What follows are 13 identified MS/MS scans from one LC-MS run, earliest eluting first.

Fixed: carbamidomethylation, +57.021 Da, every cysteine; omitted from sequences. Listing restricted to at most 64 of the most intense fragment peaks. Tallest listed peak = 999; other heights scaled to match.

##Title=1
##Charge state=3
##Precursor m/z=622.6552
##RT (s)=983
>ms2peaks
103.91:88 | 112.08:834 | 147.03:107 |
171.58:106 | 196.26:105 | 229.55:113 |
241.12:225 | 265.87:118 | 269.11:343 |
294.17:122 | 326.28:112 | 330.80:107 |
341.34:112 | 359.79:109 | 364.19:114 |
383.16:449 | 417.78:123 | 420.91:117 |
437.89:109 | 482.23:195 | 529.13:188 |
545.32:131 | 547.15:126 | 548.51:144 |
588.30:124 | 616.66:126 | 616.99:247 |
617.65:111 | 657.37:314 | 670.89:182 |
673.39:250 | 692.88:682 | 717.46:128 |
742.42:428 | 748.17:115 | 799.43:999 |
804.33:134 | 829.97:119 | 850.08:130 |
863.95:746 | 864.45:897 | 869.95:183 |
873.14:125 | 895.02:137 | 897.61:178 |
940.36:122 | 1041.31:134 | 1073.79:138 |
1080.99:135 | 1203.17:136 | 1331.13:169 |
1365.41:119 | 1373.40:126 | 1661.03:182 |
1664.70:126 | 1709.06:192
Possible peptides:
  (ac)-PENVAPRSGATAGAAGGRGK, 0.90
Calculated mass: 1864.9504 Da | Precursor neutral mass: 1864.944 Da
What each peak is: 112.08 = a1, 241.12 = a2, 269.11 = b2, 383.16 = b3, 482.23 = b4, 545.32 = y6, 588.30 = b12-H2O^2, 616.66 = parent-H2O^3, 616.99 = parent-NH3^3, 692.88 = y16^2, 799.43 = y18^2, 863.95 = y19^2, 864.45 = y19^2 iso1

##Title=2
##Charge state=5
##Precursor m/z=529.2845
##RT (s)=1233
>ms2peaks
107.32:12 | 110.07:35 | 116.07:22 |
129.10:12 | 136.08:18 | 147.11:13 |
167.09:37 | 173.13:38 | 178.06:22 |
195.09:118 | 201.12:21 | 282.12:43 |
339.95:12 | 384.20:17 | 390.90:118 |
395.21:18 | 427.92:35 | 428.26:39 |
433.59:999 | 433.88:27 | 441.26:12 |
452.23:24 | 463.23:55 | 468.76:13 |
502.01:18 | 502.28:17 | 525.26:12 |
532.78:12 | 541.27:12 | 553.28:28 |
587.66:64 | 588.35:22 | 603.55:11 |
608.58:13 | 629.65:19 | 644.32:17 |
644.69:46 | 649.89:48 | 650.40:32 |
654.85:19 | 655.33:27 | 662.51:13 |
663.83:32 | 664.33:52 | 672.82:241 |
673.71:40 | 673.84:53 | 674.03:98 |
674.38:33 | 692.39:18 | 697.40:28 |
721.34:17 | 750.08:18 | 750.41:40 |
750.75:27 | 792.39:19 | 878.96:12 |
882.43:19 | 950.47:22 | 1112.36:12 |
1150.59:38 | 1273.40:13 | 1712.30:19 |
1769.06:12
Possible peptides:
  GHSLGTASGNPHLDPRARETSVVRK, 0.90
Calculated mass: 2641.3797 Da | Precursor neutral mass: 2641.386 Da
What each peak is: 110.07 = H immonium, 129.10 = y1-H2O, 147.11 = y1, 167.09 = a2, 173.13 = SL-CO internal, 195.09 = b2, 201.12 = SL internal, 282.12 = b3, 395.21 = b4, 433.59 = y11^3, 452.23 = b5, 463.23 = PHLD internal, 553.28 = b6, 587.66 = y15^3, 644.69 = y17^3, 649.89 = y11^2, 672.82 = b14^2, 721.34 = b15^2, 750.08 = y21^3, 750.41 = y21^3 iso1

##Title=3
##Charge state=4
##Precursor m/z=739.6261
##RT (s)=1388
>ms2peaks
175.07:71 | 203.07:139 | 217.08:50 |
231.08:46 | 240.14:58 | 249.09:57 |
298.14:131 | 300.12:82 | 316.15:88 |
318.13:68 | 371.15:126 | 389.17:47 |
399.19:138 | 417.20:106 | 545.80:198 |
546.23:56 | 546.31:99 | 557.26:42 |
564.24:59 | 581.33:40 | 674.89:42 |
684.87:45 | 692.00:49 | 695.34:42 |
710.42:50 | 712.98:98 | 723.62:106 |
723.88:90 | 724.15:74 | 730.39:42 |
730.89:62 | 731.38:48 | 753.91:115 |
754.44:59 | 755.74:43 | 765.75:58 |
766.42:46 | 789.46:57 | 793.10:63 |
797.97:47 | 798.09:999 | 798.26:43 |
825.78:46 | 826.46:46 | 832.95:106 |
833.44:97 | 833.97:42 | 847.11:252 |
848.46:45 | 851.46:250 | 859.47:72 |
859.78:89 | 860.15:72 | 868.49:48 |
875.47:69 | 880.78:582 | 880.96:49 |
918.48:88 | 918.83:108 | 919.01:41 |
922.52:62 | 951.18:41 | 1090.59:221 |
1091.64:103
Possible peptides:
  DSLTM(ox)PGSRASTASASAAVSAARPRQHQK, 0.90
Calculated mass: 2954.4741 Da | Precursor neutral mass: 2954.475 Da
What each peak is: 175.07 = a2, 203.07 = b2, 231.08 = TM(ox)-H2O internal, 249.09 = TM(ox) internal, 298.14 = b3-H2O, 316.15 = b3, 399.19 = b4-H2O, 417.20 = b4, 546.23 = b5-H2O, 546.31 = y9^2, 564.24 = b5, 581.33 = y10-NH3^2, 674.89 = y12^2, 723.62 = parent-CH4SO^4, 723.88 = parent-CH4SO^4 iso1, 753.91 = y14^2, 765.75 = y23^3, 798.09 = y24^3, 832.95 = y16^2, 847.11 = y25^3, 859.47 = y17-H2O^2, 880.78 = y26^3, 918.48 = y27^3, 1091.64 = y9

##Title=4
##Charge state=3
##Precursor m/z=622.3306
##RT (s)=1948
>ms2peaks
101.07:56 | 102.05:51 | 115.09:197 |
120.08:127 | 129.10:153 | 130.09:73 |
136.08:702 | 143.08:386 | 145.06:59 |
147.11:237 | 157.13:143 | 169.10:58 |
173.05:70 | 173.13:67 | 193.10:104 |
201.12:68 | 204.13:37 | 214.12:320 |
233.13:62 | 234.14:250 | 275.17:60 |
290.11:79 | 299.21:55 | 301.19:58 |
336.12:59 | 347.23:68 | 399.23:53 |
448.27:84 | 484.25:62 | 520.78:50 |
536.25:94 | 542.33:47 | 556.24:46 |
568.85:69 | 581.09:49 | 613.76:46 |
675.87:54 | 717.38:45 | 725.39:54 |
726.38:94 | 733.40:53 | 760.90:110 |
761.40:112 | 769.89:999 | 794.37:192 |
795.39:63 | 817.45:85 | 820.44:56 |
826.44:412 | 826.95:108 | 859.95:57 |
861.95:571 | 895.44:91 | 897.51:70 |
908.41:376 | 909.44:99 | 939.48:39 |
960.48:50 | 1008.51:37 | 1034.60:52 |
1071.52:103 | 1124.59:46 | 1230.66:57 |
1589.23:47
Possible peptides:
  AAAISTSRVLTQEDFQK, 0.99
Calculated mass: 1863.9690 Da | Precursor neutral mass: 1863.970 Da
What each peak is: 101.07 = Q immonium, 102.05 = E immonium, 115.09 = a2, 120.08 = F immonium, 129.10 = y1-H2O, 130.09 = y1-NH3, 143.08 = b2, 147.11 = y1, 173.13 = IS-CO internal, 201.12 = IS internal, 214.12 = b3, 275.17 = y2, 717.38 = y12-H2O^2, 726.38 = y12^2, 769.89 = y13^2, 794.37 = y6, 826.44 = y14^2, 861.95 = y15^2, 1008.51 = y8

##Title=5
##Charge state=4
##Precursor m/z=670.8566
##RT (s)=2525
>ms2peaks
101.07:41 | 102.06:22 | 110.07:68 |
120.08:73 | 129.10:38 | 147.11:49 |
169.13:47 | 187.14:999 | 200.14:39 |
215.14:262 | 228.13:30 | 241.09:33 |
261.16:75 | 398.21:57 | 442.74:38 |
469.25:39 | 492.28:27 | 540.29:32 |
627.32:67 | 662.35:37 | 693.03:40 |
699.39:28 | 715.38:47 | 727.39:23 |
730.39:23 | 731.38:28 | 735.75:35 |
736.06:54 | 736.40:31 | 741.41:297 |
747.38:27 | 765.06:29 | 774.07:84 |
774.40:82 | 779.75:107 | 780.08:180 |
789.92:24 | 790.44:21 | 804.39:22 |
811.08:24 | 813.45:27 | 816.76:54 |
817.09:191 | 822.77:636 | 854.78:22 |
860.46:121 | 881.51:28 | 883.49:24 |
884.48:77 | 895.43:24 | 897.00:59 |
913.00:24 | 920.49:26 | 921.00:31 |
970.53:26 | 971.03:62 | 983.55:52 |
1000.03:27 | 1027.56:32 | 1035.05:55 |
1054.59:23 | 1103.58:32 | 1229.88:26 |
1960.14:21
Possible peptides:
  TLEDPDLNVRRVALVTFNSAAHNK, 0.99
Calculated mass: 2679.4093 Da | Precursor neutral mass: 2679.397 Da
What each peak is: 102.06 = E immonium, 110.07 = H immonium, 120.08 = F immonium, 129.10 = y1-H2O, 147.11 = y1, 187.14 = a2, 200.14 = LN-CO internal, 215.14 = b2, 228.13 = LN internal, 261.16 = y2, 398.21 = y3, 469.25 = y4, 540.29 = y5, 627.32 = y6, 741.41 = y20^3, 779.75 = y21^3, 780.08 = y21^3 iso1, 822.77 = y22^3, 860.46 = y23^3, 883.49 = y16-NH3^2, 897.00 = b16^2, 970.53 = b17^2, 1027.56 = b18^2

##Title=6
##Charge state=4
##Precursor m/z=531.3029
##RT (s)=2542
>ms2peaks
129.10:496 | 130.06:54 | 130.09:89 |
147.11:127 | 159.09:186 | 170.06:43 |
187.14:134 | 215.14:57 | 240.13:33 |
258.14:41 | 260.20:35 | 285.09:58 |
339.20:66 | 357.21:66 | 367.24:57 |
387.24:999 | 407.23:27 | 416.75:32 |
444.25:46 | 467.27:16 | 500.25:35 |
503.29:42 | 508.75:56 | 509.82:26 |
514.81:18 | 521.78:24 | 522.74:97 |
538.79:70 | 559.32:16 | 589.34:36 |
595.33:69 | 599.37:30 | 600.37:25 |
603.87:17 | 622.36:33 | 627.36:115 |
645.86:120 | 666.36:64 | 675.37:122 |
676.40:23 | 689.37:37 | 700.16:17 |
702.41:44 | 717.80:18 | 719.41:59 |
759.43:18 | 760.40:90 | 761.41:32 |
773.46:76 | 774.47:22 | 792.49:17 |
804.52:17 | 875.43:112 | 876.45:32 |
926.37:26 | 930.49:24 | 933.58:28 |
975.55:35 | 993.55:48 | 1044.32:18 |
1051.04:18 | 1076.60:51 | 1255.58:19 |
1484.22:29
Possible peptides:
  (ac)-SKVSFKITLTSDPRLPYK, 0.99
Calculated mass: 2121.1834 Da | Precursor neutral mass: 2121.182 Da
What each peak is: 129.10 = y1-H2O, 130.09 = y1-NH3, 147.11 = y1, 187.14 = IT-CO internal, 215.14 = IT internal, 240.13 = b2-H2O, 258.14 = b2, 339.20 = b3-H2O, 357.21 = b3, 367.24 = PRL internal, 387.24 = y6^2, 407.23 = y3, 416.75 = b7^2, 444.25 = b4, 467.27 = b8^2, 503.29 = y4-NH3, 514.81 = b9-H2O^2, 538.79 = y9^2, 589.34 = y15^3, 595.33 = y10^2, 622.36 = y16^3, 627.36 = PRLPY internal, 645.86 = y11^2, 666.36 = b12-H2O^2, 675.37 = b12^2, 676.40 = y5, 702.41 = y12^2, 719.41 = b6, 773.46 = y6

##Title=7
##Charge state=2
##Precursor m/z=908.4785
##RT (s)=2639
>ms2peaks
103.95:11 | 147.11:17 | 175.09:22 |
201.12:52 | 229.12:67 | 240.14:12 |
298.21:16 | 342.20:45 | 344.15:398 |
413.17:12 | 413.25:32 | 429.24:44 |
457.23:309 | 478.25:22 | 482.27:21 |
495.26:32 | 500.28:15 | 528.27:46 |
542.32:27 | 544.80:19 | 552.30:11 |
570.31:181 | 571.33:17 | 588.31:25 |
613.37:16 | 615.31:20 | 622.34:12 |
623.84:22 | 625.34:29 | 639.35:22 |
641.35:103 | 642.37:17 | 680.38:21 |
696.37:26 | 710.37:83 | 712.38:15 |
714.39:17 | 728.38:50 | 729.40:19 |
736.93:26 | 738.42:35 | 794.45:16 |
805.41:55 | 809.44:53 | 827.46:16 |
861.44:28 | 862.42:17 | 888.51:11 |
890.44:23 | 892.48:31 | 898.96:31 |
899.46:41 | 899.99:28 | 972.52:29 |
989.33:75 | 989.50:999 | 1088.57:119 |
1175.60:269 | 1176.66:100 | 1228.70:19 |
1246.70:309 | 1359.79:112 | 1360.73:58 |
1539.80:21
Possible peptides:
  DLDLLASVPSPSSSGSRK, 0.99
Calculated mass: 1814.9374 Da | Precursor neutral mass: 1814.942 Da
What each peak is: 147.11 = y1, 201.12 = a2, 229.12 = b2, 298.21 = LLA internal, 342.20 = LDL internal, 344.15 = b3, 429.24 = a4, 457.23 = b4, 495.26 = y10^2, 544.80 = y11^2, 552.30 = b5-H2O, 570.31 = b5, 588.31 = y12^2, 615.31 = y13-NH3^2, 641.35 = b6, 680.38 = y14^2, 710.37 = b7-H2O, 728.38 = b7, 805.41 = y8, 809.44 = b8-H2O, 827.46 = b8, 899.46 = parent-H2O^2, 989.50 = y10, 1088.57 = y11, 1175.60 = y12

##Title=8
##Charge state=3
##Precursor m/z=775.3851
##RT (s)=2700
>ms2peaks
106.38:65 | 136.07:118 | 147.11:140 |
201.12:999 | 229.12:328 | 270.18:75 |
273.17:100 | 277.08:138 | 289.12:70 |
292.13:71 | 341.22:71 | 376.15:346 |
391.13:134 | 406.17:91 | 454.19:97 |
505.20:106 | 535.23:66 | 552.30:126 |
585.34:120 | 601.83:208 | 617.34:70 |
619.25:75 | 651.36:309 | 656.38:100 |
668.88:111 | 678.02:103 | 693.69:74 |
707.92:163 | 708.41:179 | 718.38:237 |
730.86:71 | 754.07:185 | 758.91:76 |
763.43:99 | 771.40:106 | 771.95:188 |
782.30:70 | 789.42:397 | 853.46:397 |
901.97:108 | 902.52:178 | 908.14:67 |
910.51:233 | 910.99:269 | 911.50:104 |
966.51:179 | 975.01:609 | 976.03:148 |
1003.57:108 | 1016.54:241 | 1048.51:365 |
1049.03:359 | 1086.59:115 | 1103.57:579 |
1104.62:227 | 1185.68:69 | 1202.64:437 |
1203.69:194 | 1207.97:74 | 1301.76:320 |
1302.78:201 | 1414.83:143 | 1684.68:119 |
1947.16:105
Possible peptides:
  DLM(ox)ENYQIVVSNLATERGQK, 0.99
Calculated mass: 2323.1478 Da | Precursor neutral mass: 2323.133 Da
What each peak is: 136.07 = Y immonium, 147.11 = y1, 201.12 = a2, 229.12 = b2, 277.08 = M(ox)E internal, 292.13 = YQ internal, 341.22 = QIV internal, 376.15 = b3, 406.17 = NYQ internal, 505.20 = b4, 552.30 = y10^2, 601.83 = y11^2, 617.34 = y5, 619.25 = b5, 651.36 = y12^2, 707.92 = y13^2, 708.41 = y13^2 iso1, 718.38 = y6, 763.43 = y14-NH3^2, 771.40 = y7-H2O, 771.95 = y14^2, 782.30 = b6, 789.42 = y7, 853.46 = y15^2, 901.97 = y16-NH3^2, 902.52 = y8, 966.51 = y17-NH3^2, 975.01 = y17^2, 1016.54 = y9, 1048.51 = y18^2, 1103.57 = y10, 1202.64 = y11

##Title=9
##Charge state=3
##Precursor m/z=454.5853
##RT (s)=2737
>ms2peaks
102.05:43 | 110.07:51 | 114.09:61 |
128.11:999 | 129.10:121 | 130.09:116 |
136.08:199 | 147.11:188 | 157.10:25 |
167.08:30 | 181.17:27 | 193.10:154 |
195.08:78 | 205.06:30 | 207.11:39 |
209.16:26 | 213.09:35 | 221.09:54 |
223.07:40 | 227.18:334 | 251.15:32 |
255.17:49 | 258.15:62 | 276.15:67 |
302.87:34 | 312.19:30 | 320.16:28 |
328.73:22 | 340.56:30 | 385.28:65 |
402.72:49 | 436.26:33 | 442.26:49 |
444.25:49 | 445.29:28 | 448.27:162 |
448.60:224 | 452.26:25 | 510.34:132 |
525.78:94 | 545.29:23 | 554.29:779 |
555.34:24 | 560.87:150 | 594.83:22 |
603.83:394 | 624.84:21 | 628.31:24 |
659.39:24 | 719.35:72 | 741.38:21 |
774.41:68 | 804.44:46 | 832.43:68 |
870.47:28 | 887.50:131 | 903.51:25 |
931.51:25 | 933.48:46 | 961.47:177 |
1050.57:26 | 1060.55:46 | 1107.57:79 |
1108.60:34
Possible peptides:
  (ac)-LVGYLDRNLEK, 0.99
Calculated mass: 1360.7351 Da | Precursor neutral mass: 1360.734 Da
What each peak is: 102.05 = E immonium, 128.11 = a1, 129.10 = y1-H2O, 130.09 = y1-NH3, 136.08 = Y immonium, 147.11 = y1, 157.10 = VG internal, 193.10 = GY-CO internal, 221.09 = GY internal, 227.18 = a2, 255.17 = b2, 258.15 = y2-H2O, 276.15 = y2, 312.19 = b3, 320.16 = VGY internal, 444.25 = y7^2, 525.78 = y8^2, 545.29 = y9-H2O^2, 554.29 = y9^2, 594.83 = y10-H2O^2, 603.83 = y10^2, 659.39 = y5, 774.41 = y6, 870.47 = y7-NH3, 887.50 = y7, 1050.57 = y8, 1107.57 = y9

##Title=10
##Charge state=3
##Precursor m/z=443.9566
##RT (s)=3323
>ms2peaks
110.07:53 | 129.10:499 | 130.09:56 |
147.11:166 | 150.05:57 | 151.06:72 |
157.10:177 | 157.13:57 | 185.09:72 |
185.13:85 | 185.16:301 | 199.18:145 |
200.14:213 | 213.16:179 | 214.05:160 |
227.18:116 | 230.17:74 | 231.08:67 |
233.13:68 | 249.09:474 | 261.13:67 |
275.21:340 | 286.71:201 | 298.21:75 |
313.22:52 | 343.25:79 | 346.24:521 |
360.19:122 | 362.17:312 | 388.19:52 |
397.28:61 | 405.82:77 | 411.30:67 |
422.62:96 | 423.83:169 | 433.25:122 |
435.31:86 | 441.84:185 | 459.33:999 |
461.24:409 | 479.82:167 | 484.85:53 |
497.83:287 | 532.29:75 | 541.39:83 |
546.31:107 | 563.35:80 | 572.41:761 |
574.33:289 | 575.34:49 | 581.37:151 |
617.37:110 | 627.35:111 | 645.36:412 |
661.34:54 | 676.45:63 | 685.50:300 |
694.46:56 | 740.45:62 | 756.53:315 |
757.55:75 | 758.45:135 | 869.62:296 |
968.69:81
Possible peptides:
  TM(ox)LVLALLLAKK, 0.99
Calculated mass: 1328.8465 Da | Precursor neutral mass: 1328.848 Da
What each peak is: 129.10 = y1-H2O, 130.09 = y1-NH3, 147.11 = y1, 157.13 = LA-CO internal, 185.09 = b2-CH4SO, 185.13 = LA internal, 185.16 = LV-CO internal, 199.18 = LL-CO internal, 200.14 = AK internal, 213.16 = LV internal, 227.18 = LL internal, 230.17 = y4^2, 231.08 = b2-H2O, 233.13 = M(ox)L-CO internal, 249.09 = b2, 261.13 = M(ox)L internal, 275.21 = y2, 286.71 = y5^2, 298.21 = LAL internal, 313.22 = LAK internal, 343.25 = y6^2, 346.24 = y3, 360.19 = M(ox)LV internal, 362.17 = b3, 397.28 = LVLA internal, 422.62 = parent-CH4SO^3, 435.31 = y8^2, 459.33 = y4, 461.24 = b4, 541.39 = y10^2, 572.41 = y5, 574.33 = b5, 581.37 = b6-CH4SO, 617.37 = a6, 627.35 = b6-H2O, 645.36 = b6, 685.50 = y6, 756.53 = y7, 758.45 = b7, 869.62 = y8, 968.69 = y9

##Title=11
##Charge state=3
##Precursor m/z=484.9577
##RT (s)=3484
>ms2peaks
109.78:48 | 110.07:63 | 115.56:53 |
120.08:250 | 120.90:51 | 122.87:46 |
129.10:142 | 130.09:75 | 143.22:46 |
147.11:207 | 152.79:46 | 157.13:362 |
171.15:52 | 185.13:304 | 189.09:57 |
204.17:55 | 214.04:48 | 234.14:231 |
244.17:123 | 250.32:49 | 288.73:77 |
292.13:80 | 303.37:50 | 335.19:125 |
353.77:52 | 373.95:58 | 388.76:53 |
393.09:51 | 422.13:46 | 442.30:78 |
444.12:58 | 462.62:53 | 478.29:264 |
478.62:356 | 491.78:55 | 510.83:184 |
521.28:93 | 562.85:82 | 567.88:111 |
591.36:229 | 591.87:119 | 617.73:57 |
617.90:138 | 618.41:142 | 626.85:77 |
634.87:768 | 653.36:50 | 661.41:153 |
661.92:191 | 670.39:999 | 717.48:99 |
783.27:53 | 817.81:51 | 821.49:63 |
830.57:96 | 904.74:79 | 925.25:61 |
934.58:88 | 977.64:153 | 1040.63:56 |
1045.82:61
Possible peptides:
  IASGFFLRLLTSK, 0.99
Calculated mass: 1451.8500 Da | Precursor neutral mass: 1451.851 Da
What each peak is: 120.08 = F immonium, 129.10 = y1-H2O, 130.09 = y1-NH3, 147.11 = y1, 157.13 = a2, 185.13 = b2, 189.09 = TS internal, 234.14 = y2, 244.17 = a3, 292.13 = SGF internal, 335.19 = y3, 562.85 = y9^2, 591.36 = y10^2, 634.87 = y11^2, 670.39 = y12^2

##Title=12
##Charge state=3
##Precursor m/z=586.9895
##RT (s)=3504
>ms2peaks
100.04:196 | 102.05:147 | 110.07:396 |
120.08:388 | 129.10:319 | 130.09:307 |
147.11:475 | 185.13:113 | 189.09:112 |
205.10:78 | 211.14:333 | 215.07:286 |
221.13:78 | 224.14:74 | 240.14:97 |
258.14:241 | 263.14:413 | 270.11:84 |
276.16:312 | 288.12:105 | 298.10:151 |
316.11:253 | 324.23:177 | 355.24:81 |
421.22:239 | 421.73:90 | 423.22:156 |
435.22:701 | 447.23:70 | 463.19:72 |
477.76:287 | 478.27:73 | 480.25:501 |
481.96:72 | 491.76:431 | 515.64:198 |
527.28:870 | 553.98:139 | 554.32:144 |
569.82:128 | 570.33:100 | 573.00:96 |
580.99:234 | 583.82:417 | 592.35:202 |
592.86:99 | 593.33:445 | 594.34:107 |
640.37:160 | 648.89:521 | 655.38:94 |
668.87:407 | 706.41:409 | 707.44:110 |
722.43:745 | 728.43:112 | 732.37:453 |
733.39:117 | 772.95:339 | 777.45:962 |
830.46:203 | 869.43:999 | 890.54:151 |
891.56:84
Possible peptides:
  (ac)-GDTFIRHIALLGFEK, 0.99
Calculated mass: 1757.9465 Da | Precursor neutral mass: 1757.947 Da
What each peak is: 100.04 = b1, 102.05 = E immonium, 110.07 = H immonium, 120.08 = F immonium, 129.10 = y1-H2O, 130.09 = y1-NH3, 147.11 = y1, 185.13 = IA internal, 205.10 = GF internal, 215.07 = b2, 258.14 = y2-H2O, 276.16 = y2, 288.12 = a3, 298.10 = b3-H2O, 316.11 = b3, 355.24 = ALLG internal, 423.22 = y3, 435.22 = b7^2, 480.25 = y4, 491.76 = b8^2, 515.64 = y13^3, 527.28 = b9^2, 553.98 = y14^3, 554.32 = FIRH internal, 580.99 = parent-H2O^3, 583.82 = b10^2, 592.35 = y10^2, 593.33 = y5, 648.89 = y11^2, 668.87 = b12^2, 706.41 = y6, 722.43 = y12^2, 732.37 = b6, 772.95 = y13^2, 777.45 = y7, 830.46 = y14^2, 869.43 = b7, 890.54 = y8

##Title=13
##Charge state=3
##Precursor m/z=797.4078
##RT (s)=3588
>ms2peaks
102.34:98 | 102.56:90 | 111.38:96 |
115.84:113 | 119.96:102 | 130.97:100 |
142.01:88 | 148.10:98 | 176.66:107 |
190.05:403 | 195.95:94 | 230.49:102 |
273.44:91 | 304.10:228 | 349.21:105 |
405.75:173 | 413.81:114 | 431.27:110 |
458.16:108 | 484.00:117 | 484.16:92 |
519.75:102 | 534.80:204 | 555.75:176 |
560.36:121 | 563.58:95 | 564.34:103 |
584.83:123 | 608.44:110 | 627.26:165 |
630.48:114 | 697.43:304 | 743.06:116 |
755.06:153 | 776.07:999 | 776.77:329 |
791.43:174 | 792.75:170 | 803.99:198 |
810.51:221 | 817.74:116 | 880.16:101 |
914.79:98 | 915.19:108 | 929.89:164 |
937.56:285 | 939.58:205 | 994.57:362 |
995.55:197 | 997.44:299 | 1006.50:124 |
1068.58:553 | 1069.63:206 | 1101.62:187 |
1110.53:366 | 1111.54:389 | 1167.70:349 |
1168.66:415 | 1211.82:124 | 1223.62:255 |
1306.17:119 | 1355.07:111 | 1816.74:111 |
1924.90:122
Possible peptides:
  (ac)-M(ox)NVDHEVNLLVEEIHRLGSK, 0.90
Calculated mass: 2389.2060 Da | Precursor neutral mass: 2389.202 Da
What each peak is: 190.05 = b1, 304.10 = b2, 349.21 = y6^2, 405.75 = y7^2, 534.80 = y9^2, 555.75 = b9^2, 560.36 = y5, 697.43 = y6, 791.43 = parent-H2O^3, 803.99 = y14^2, 810.51 = y7, 1068.58 = y9

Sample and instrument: Sample from Homo sapiens. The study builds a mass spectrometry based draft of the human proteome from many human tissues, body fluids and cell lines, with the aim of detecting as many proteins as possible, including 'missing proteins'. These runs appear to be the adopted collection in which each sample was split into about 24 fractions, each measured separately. Protease for the digest: trypsin. For these spectra the fragmentation method was HCD.